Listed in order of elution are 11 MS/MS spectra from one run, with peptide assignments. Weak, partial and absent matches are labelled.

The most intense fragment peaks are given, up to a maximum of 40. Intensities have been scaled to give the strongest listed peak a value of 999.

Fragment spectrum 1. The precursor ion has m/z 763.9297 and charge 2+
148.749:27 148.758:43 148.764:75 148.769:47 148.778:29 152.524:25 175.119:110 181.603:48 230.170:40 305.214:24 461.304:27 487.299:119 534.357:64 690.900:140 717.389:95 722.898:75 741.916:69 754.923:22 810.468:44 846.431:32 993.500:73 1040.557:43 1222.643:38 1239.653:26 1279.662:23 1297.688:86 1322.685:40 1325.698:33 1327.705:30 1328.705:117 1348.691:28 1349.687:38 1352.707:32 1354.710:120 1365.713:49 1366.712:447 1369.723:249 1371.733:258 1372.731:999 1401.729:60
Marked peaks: 487.299 is y4, 175.119 is y1, 717.389 is y6, 993.500 is y8, 534.357 is b2, 810.468 is b4, 1040.557 is b6, 846.431 is y7, 1239.653 is b8, 305.214 is cleaved tag, 754.923 is parent-H2O(2+)
Top hit: TK(tmtpro)FETEQALR (confidence 99%)

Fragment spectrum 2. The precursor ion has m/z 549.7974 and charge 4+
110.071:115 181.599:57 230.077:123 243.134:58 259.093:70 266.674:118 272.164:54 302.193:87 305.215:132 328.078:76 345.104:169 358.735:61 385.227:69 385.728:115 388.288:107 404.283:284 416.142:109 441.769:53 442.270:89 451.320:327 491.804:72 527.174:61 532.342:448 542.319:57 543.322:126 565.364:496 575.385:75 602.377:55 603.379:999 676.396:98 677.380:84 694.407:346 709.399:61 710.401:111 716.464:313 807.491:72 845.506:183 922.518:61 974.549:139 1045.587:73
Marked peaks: 603.379 is b3, 565.364 is y2, 532.342 is b2, 694.407 is y3, 451.320 is y1, 716.464 is b4, 404.283 is b1, 845.506 is b5, 345.104 is NN(deam)D internal, 974.549 is b6, 305.215 is cleaved tag, 230.077 is NN(deam) internal, 416.142 is ANN(deam)D internal, 676.396 is y3-H2O, 677.380 is y3-NH3, 575.385 is a3, 1045.587 is b7, 807.491 is y4, 259.093 is EE internal, 922.518 is y5, 243.134 is LE internal
Top hit: (tmtpro)-VQALEEANN(deam)DLENK(tmtpro) (confidence 55%) / (tmtpro)-VQALEEAN(deam)NDLENK(tmtpro) (confidence 45%)
Too few site-determining ions to place the modification firmly.

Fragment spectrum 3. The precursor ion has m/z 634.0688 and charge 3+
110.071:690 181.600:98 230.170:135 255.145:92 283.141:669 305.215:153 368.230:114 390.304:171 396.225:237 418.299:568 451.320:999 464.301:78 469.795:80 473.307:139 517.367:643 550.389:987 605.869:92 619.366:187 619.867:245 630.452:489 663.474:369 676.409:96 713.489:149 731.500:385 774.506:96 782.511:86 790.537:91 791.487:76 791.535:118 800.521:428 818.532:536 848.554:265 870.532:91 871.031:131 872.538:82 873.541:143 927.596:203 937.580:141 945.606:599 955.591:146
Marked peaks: 451.320 is y1, 550.389 is y2, 110.071 is Imm-H, 283.141 is PGQ internal, 517.367 is b2, 945.606 is y6, 418.299 is b1, 818.532 is b5, 630.452 is b3, 800.521 is b5-H2O, 731.500 is b4, 663.474 is y3, 848.554 is y5, 619.867 is b9(2+) iso1, 396.225 is PGQI internal, 927.596 is a6, 619.366 is b9(2+), 390.304 is a1, 305.215 is cleaved tag, 713.489 is b4-H2O, 955.591 is b6, 937.580 is b6-H2O, 473.307 is y6(2+), 791.535 is y4, 774.506 is y4-NH3, 790.537 is a5
Top hit: (tmtpro)-IVITSHPGQIVK(tmtpro) (confidence 99%)

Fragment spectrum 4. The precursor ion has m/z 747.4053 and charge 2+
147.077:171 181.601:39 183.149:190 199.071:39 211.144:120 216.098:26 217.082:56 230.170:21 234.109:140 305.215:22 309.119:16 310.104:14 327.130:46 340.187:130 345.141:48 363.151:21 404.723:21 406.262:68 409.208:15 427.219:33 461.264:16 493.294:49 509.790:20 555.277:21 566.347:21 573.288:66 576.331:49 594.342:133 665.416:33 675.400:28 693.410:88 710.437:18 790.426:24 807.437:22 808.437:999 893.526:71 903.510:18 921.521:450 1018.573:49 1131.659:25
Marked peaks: 808.437 is b5, 921.521 is b6, 183.149 is LP-CO internal, 147.077 is y1, 234.109 is y2, 594.342 is b3, 340.187 is PIE internal, 211.144 is LP internal, 693.410 is b4, 893.526 is a6, 406.262 is b1, 573.288 is y5, 217.082 is y2-NH3, 493.294 is b2, 576.331 is b3-H2O, 1018.573 is b7, 345.141 is y3-H2O, 665.416 is a4, 427.219 is PIES internal, 675.400 is b4-H2O, 216.098 is y2-H2O, 1131.659 is b8, 790.426 is b5-H2O, 305.215 is cleaved tag, 363.151 is y3, 555.277 is y5-H2O, 566.347 is a3, 903.510 is b6-H2O
Top hit: (tmtpro)-TSTVDLPIESQ (confidence 99%)

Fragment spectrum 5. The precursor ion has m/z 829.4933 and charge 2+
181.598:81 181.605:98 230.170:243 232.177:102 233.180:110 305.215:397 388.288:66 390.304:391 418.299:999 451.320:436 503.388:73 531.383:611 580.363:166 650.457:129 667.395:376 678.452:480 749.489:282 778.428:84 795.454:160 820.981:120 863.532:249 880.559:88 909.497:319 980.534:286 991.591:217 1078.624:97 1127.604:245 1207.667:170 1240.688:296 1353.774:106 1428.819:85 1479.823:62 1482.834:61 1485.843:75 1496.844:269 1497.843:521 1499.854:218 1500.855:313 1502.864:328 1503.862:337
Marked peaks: 418.299 is b1, 531.383 is b2, 678.452 is b3, 451.320 is y1, 305.215 is cleaved tag, 390.304 is a1, 667.395 is y3, 909.497 is y5, 1240.688 is y8, 980.534 is y6, 749.489 is b4, 863.532 is b5, 1127.604 is y7, 991.591 is b6, 1207.667 is b8, 580.363 is y2, 795.454 is y4, 650.457 is a3, 820.981 is parent-NH3(2+), 1078.624 is b7, 778.428 is y4-NH3, 503.388 is a2
Top hit: (tmtpro)-LLFANQSEK(tmtpro) (confidence 99%)

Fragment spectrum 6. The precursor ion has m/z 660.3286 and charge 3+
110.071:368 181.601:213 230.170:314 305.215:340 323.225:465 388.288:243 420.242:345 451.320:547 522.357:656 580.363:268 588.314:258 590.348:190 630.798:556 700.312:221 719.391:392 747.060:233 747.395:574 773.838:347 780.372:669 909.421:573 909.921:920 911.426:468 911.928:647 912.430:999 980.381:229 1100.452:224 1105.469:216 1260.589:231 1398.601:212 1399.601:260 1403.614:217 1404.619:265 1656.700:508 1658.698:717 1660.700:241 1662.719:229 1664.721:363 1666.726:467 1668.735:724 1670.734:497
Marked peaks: 780.372 is y10(2+), 630.798 is y7(2+), 451.320 is y1, 719.391 is b4, 420.242 is b1, 305.215 is cleaved tag, 580.363 is y2, 1260.589 is y7, 590.348 is b3
Top hit: (tmtpro)-DGIEPMWEDEK(tmtpro) with a sodium ion in place of a proton (+21.982 Da); the site is not settled (confidence 90%)

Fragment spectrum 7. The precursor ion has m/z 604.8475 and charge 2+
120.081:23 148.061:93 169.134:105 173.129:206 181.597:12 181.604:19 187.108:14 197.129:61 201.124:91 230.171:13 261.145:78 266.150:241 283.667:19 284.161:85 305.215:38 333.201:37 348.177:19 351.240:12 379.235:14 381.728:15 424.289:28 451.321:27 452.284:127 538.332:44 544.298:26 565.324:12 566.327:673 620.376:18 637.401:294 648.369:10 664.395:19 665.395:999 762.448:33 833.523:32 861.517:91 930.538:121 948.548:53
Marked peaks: 665.395 is b3, 566.327 is b2, 637.401 is a3, 266.150 is PVS-H2O internal, 173.129 is SL-CO internal, 452.284 is b1, 930.538 is b6-H2O, 169.134 is VP-CO internal, 148.061 is y1, 201.124 is SL internal, 861.517 is b5, 284.161 is PVS internal, 261.145 is y2, 197.129 is VP internal, 948.548 is b6, 538.332 is a2, 305.215 is cleaved tag, 762.448 is b4, 833.523 is a5, 424.289 is a1, 544.298 is y5, 120.081 is Imm-F, 348.177 is y3, 187.108 is VS internal, 648.369 is b3-NH3
Top hit: (tmtpro)-FNVPVSLE (confidence 99%)

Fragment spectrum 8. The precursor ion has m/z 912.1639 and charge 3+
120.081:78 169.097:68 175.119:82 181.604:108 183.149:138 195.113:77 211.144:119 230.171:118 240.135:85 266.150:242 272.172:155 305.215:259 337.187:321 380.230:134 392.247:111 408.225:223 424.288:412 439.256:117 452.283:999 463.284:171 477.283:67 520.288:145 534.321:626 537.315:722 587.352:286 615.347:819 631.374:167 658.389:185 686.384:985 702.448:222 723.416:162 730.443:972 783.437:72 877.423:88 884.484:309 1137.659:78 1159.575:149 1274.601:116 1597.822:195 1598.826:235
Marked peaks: 730.443 is b5, 537.315 is y5, 534.321 is b3, 337.187 is PPAA internal, 305.215 is cleaved tag, 266.150 is PPA internal, 1598.826 is y15 iso1, 408.225 is PPAAA internal, 702.448 is a5, 1597.822 is y15, 463.284 is b2, 631.374 is b4, 723.416 is y7, 272.172 is y2, 1159.575 is y11, 520.288 is y5-NH3, 439.256 is PLLD internal, 1274.601 is y12, 392.247 is b1, 240.135 is AAP internal, 175.119 is y1, 120.081 is Imm-F, 1137.659 is b10
Top hit: (tmtpro)-SAAPVPPAAAPLLDFSSDSVPPAPR (confidence 99%)

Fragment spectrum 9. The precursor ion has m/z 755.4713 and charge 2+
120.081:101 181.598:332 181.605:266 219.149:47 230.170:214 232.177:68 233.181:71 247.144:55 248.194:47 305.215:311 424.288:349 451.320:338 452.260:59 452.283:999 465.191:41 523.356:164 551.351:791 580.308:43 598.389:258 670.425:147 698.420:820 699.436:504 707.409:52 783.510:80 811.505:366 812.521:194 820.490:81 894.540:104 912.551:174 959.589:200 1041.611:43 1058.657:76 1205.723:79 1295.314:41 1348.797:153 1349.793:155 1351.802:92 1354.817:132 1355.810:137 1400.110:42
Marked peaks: 452.283 is b1, 698.420 is b3, 551.351 is b2, 699.436 is y3, 811.505 is b4, 424.288 is a1, 451.320 is y1, 305.215 is cleaved tag, 598.389 is y2, 959.589 is y5, 812.521 is y4, 912.551 is b5, 523.356 is a2, 670.425 is a3, 894.540 is b5-H2O, 120.081 is Imm-F, 783.510 is a4, 1058.657 is y6, 247.144 is VF internal, 219.149 is VF-CO internal, 1041.611 is b6-H2O
Top hit: (tmtpro)-FVFITFK(tmtpro) (confidence 99%)

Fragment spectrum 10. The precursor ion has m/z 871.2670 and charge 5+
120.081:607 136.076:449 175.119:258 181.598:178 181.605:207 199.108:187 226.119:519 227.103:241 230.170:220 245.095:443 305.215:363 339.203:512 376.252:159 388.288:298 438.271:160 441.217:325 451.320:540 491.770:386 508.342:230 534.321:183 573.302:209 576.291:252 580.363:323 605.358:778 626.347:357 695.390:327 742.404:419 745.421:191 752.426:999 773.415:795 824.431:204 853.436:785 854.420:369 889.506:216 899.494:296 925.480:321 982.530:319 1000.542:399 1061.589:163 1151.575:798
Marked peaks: 752.426 is b5, 1151.575 is y7, 605.358 is b4, 120.081 is Imm-F, 451.320 is y1, 226.119 is PQ internal, 339.203 is PQL internal, 136.076 is Imm-Y, 245.095 is PM(ox) internal, 1000.542 is b7, 305.215 is cleaved tag, 695.390 is y3, 441.217 is PM(ox)PV internal, 580.363 is y2, 925.480 is y5, 982.530 is b7-H2O, 899.494 is b6, 576.291 is y7(2+), 227.103 is PE internal, 824.431 is y4, 199.108 is PE-CO internal, 534.321 is b3, 438.271 is VPQL internal, 376.252 is b1
Top hit: (tmtpro)-AASAFFTYVSLNQEGK(tmtpro)PM(ox)PVPQLVPETEDEK(tmtpro) picked at isotope +1 (confidence 70%) / another sequence or form (confidence 30%)

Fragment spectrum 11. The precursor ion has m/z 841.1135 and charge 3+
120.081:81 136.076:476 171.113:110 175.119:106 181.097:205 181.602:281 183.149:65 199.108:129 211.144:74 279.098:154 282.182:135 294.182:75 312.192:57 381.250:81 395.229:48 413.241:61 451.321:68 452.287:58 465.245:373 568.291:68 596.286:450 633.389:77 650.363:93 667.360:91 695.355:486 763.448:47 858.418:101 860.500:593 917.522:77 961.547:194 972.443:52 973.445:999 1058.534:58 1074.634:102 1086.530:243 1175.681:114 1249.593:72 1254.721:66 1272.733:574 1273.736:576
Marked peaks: 973.445 is b5, 860.500 is y8, 1273.736 is y12 iso1, 1272.733 is y12, 695.355 is b3, 136.076 is Imm-Y, 596.286 is b2, 465.245 is b1, 1086.530 is b6, 181.097 is PT-H2O internal, 961.547 is y9, 279.098 is YD internal, 282.182 is PLA internal, 199.108 is PT internal, 1175.681 is y11, 171.113 is AV internal, 175.119 is y1, 1074.634 is y10, 858.418 is b4, 650.363 is y6, 667.360 is a3, 381.250 is PLAV internal, 294.182 is PTL-H2O internal, 211.144 is PL internal, 1249.593 is b7, 568.291 is a2, 1254.721 is y12-H2O, 183.149 is PL-CO internal, 413.241 is PTLT internal, 452.287 is PLAVA internal, 1058.534 is a6, 312.192 is PTL internal, 763.448 is y7
Top hit: (tmtpro)-C(cam)MVYDLYPTLTPLAVAYAR (confidence 99%)

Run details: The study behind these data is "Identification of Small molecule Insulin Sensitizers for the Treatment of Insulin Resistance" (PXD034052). organism=Mus musculus. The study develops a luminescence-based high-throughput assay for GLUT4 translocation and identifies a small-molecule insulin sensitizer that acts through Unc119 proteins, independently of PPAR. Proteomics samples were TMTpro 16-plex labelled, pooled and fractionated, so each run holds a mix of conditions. The sample: multiplex: pooled TMTpro-16plex channels of mixed experimental conditions. Peptides were generated by digestion with trypsin. Spectra were recorded on Orbitrap Eclipse using HCD fragmentation.